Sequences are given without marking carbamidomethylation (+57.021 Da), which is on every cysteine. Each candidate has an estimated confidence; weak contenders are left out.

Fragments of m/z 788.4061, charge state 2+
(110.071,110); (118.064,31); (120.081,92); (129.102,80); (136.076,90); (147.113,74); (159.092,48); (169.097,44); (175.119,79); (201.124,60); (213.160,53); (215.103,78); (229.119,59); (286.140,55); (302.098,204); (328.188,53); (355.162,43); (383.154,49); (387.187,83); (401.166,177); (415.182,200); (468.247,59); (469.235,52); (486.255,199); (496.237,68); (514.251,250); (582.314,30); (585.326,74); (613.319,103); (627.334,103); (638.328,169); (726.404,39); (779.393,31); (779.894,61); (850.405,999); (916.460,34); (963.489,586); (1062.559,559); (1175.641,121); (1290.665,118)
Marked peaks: 175.119 -> y1; 638.328 -> y5; 850.405 -> y7; 963.489 -> y8; 1062.559 -> y9; 1175.641 -> y10; 1290.665 -> y11; 215.103 -> b2; 286.140 -> b3; 401.166 -> b4; 514.251 -> b5; 613.319 -> b6; 726.404 -> b7; 383.154 -> b4-H2O; 496.237 -> b5-H2O; 486.255 -> a5; 585.326 -> a6; 779.393 -> parent-H2O²⁺; 779.894 -> parent-NH3²⁺; 201.124 -> int DI-CO; 213.160 -> int IV; 229.119 -> int DI; 302.098 -> int N[Deamidated]AD; 328.188 -> int DIV; 415.182 -> int N[Deamidated]ADI; 120.081 -> immonium F
Plausible peptides:
  VN[Deamidated]ADIVLPDSQTFR	98%
Formula: C69H110N18O24
Protein match: Uncharacterized protein (F2P81_013154, A0A6A4SJK9)
Organism: Scophthalmus maximus
Residues the ladder does not order: V1-N2, P8-D9, S10-F13

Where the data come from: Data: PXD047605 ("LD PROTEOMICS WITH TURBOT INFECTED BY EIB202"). Sample organism: Scophthalmus maximus. Sample conditions: material: liver lipid droplets; time: 48 hours post-injection; treatment: PBS injection (control). Cleavage enzyme: trypsin. Instrument: Q Exactive HF (fragmentation by HCD).